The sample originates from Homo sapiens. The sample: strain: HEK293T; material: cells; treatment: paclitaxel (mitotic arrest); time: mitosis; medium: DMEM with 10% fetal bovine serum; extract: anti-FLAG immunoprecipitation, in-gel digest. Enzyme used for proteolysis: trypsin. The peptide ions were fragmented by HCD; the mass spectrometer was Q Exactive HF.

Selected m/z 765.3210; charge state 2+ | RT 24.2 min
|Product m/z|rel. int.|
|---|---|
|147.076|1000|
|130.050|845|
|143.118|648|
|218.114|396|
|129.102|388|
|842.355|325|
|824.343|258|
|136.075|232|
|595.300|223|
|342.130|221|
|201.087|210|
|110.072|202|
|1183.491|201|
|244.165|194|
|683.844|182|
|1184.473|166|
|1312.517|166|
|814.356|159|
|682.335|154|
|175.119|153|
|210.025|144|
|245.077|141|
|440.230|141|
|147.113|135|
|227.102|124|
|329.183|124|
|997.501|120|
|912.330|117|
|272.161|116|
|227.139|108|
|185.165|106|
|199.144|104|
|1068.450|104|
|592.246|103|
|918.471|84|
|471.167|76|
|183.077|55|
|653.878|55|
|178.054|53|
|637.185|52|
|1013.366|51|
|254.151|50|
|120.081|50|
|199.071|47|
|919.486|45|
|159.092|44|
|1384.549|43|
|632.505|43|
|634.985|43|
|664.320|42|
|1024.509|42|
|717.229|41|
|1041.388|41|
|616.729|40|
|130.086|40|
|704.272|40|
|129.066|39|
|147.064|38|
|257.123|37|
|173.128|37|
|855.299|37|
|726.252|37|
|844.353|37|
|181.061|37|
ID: [Carbamidomethyl]-LTWHSC[Carbamidomethyl]PEDEAQ
Confidence in the match: 0.70
Neutral mass: 1528.627 Da
Peaks accounted for:
H immonium	110.072
y1-H2O	129.066
y1-NH3	130.050
a1	143.118
y1	147.076
W immonium	159.092
y2-NH3	201.087
y2	218.114
internal PE	227.102
a2	244.165
internal ED	245.077
b2-H2O	254.151
b2	272.161
internal PED	342.130
b3-H2O	440.230
b9++	592.246
b4	595.300
b5-H2O	664.320
b5	682.335
b6-H2O	824.343
b6	842.355
b8	1068.450
b9	1183.491
b10	1312.517